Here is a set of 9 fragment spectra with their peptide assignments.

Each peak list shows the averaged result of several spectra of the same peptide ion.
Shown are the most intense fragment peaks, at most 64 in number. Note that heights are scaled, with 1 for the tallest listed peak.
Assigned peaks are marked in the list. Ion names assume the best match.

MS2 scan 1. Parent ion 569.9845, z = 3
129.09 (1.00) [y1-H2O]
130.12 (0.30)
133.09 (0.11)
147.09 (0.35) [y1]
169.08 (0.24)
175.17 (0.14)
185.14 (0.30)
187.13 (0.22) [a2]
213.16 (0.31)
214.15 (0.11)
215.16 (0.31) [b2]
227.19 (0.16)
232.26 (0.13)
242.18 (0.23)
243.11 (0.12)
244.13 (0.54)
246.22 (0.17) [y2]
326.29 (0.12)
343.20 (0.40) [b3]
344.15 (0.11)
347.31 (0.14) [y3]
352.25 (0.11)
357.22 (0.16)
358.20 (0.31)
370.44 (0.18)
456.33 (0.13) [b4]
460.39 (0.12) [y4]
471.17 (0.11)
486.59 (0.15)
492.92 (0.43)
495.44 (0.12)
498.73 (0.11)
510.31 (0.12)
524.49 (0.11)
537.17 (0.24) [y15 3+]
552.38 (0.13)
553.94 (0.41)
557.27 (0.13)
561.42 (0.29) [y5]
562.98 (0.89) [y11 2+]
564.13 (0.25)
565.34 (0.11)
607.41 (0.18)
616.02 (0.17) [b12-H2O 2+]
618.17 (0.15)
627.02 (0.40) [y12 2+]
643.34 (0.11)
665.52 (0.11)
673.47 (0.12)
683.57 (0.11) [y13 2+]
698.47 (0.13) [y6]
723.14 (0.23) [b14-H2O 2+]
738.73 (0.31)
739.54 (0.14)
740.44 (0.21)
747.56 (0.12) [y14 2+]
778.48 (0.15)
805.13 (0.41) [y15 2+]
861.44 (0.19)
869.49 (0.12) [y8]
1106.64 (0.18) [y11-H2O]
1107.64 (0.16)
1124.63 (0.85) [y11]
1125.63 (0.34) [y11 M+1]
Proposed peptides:
1) VDQLKPGTNGHTLTVK, 0.99
Modifications: none
Share of listed intensity explained: 49%

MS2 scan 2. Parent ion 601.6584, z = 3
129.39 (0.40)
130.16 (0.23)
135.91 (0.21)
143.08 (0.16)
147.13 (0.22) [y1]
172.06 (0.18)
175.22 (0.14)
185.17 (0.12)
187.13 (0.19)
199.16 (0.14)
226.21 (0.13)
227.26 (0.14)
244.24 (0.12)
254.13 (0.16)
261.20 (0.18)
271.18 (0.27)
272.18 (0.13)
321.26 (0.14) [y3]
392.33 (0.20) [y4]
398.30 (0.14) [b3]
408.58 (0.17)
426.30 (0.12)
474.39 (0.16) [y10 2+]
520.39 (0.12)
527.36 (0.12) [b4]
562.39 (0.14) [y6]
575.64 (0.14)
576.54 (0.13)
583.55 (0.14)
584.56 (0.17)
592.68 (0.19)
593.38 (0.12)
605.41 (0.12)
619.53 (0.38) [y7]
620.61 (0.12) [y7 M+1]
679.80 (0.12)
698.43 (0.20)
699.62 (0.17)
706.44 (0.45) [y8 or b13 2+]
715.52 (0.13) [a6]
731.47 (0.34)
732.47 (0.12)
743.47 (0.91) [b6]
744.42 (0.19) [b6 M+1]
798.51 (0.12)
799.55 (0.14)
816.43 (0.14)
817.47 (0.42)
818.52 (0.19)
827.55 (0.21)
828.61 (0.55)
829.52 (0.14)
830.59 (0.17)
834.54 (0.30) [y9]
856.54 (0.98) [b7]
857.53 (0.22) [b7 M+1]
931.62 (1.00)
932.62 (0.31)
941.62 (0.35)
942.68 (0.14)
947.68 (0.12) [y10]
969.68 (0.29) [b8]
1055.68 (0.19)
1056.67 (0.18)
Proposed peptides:
1) RQIESELIQSGGIASSK, 0.99
Modifications: none
Share of listed intensity explained: 35%

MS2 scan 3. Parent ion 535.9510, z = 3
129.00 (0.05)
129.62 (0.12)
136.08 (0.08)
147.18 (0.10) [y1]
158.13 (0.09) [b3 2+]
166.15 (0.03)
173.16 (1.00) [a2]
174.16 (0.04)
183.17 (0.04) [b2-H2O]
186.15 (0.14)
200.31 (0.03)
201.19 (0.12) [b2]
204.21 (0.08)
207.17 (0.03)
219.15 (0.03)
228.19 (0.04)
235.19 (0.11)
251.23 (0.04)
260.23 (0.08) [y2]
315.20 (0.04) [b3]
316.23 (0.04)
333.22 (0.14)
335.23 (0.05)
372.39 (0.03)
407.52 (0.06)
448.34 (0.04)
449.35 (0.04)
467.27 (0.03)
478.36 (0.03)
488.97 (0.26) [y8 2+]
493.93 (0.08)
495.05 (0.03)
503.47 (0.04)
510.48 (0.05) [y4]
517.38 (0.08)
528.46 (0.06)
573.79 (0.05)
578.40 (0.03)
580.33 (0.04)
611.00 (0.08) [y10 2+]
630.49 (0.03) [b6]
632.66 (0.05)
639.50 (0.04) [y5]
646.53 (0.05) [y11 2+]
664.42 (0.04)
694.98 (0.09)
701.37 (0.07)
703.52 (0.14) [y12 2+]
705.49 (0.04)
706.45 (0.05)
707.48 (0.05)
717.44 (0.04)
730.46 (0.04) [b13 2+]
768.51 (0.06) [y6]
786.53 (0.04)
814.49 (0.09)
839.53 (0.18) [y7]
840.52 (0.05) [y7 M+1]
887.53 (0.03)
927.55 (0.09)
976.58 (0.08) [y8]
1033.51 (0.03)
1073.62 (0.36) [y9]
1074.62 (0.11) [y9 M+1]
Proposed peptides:
1) SLNAFPHAEEHLLK, 0.99
Modifications: none
Share of listed intensity explained: 56%

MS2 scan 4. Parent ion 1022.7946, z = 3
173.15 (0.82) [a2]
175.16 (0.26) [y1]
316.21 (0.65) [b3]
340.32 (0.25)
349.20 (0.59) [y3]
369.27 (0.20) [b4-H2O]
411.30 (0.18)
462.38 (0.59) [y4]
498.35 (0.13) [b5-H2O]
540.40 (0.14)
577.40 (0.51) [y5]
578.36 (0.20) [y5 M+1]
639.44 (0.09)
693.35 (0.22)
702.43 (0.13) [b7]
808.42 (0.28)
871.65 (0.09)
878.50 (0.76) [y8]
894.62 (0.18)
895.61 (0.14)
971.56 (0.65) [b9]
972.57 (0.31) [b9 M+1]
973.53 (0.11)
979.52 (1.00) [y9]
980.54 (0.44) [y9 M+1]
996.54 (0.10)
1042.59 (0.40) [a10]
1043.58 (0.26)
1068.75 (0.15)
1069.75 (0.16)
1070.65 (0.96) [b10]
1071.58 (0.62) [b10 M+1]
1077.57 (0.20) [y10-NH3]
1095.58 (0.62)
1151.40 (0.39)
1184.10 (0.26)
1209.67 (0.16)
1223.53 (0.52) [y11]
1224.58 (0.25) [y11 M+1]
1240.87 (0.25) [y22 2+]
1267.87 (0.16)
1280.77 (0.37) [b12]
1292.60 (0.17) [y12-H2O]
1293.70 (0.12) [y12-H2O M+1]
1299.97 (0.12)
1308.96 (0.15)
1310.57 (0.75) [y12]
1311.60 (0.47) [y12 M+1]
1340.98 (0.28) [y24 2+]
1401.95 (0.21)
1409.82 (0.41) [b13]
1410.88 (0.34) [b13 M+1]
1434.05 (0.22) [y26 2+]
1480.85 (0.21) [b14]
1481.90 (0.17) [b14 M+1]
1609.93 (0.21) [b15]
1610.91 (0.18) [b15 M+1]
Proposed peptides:
1) SLDAEADLRVPIEAEM(ox)SEDTADDDISSR, 0.99
Modifications: oxidation on M16
Share of listed intensity explained: 76%

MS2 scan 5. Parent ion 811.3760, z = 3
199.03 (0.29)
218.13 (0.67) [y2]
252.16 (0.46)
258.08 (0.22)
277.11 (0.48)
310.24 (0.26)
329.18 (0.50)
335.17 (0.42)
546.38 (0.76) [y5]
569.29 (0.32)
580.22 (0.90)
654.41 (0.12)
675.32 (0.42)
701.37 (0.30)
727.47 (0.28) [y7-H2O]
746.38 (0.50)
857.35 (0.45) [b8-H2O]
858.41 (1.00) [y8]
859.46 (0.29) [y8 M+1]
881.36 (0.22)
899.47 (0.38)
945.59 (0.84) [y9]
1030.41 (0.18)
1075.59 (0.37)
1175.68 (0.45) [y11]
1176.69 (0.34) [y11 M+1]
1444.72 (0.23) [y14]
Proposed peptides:
1) SSSM(ox)ESSYLPATTESLAQAQEAK, 0.90
Modifications: oxidation on M4
Share of listed intensity explained: 46%

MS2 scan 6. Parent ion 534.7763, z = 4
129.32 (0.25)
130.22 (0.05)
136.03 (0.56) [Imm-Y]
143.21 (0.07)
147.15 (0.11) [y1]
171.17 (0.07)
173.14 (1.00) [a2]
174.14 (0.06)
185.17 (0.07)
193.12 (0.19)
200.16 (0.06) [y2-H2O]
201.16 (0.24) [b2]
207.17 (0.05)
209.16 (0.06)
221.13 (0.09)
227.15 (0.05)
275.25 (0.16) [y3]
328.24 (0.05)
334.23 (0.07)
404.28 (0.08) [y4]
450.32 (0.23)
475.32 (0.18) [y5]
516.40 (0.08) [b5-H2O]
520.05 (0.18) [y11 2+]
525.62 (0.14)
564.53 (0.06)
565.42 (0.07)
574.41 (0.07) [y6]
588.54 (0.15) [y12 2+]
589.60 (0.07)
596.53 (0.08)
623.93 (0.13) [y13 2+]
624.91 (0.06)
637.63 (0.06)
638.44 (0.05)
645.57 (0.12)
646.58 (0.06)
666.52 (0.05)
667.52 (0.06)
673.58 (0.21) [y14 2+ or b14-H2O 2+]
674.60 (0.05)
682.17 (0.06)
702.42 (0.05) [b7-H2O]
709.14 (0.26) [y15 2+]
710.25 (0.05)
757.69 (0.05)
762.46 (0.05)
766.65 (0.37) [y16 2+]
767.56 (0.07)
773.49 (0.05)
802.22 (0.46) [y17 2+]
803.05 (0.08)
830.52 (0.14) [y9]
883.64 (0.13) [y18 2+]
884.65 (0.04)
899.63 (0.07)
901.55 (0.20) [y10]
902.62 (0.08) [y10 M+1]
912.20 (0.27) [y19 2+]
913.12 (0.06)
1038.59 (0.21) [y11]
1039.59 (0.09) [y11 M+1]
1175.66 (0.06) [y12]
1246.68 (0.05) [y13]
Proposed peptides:
1) TVLGYADAVAHHAGQAVAEGAK, 0.99
Modifications: none
Share of listed intensity explained: 66%

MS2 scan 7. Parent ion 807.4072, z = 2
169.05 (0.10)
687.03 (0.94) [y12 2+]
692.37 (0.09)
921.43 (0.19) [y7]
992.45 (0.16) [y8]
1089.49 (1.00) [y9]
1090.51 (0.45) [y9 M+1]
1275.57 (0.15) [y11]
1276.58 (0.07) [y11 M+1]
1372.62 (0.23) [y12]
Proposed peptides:
1) VAAPDAPASFHVEFR, 0.90
Modifications: none
Share of listed intensity explained: 94%

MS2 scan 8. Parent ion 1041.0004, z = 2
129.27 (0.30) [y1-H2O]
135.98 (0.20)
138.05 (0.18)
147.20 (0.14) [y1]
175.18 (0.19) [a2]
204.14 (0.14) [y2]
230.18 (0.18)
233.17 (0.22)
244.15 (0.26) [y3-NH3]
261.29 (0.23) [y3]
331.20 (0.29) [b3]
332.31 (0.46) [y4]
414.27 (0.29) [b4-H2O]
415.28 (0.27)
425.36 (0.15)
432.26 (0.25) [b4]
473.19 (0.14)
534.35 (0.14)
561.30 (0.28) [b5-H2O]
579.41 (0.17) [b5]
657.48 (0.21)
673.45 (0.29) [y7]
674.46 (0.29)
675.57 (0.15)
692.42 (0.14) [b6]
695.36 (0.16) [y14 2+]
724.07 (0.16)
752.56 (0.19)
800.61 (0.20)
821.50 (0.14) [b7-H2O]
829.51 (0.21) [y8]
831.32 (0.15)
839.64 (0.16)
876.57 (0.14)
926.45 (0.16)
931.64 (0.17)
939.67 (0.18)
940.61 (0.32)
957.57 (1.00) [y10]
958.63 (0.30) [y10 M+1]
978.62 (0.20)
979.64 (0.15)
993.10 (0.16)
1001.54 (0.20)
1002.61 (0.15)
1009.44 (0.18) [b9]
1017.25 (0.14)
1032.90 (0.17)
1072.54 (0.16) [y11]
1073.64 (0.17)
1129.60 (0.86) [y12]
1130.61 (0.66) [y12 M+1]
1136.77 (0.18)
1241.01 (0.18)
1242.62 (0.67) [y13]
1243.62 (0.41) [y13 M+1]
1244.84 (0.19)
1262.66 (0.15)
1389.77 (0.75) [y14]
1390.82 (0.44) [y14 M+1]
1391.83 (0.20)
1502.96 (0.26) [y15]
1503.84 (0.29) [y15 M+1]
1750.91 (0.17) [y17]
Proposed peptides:
1) SDQTFLFLGDGARPEDAGGK, 0.99
Modifications: none
Share of listed intensity explained: 62%

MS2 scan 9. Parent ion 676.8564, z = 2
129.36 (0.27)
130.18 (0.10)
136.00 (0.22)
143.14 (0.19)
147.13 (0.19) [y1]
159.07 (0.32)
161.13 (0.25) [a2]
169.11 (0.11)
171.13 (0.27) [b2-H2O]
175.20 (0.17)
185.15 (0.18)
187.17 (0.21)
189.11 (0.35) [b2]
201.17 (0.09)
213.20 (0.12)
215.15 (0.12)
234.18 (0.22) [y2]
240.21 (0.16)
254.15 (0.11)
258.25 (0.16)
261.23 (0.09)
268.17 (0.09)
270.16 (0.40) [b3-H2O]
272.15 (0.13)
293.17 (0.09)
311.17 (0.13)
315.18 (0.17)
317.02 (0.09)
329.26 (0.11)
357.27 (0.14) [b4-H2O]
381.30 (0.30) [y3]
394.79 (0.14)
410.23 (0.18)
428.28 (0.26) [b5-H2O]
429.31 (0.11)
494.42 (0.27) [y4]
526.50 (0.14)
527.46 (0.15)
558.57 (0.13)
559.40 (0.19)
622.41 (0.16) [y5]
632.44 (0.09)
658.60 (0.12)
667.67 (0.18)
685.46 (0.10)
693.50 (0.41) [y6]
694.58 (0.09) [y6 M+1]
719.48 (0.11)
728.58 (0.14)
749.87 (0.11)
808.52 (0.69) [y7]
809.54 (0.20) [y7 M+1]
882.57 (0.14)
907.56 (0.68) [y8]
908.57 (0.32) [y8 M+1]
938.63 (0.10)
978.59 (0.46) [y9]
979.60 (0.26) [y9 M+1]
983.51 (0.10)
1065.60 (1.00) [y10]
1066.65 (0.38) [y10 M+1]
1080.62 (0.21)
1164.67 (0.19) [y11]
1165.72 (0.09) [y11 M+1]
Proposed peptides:
1) TSVSAVDAQLFSK, 0.99
Modifications: none
Share of listed intensity explained: 56%

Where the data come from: The sample was obtained from Zea mays. The peptide ions were fragmented by HCD. Fragment tolerance: 0.5 m/z.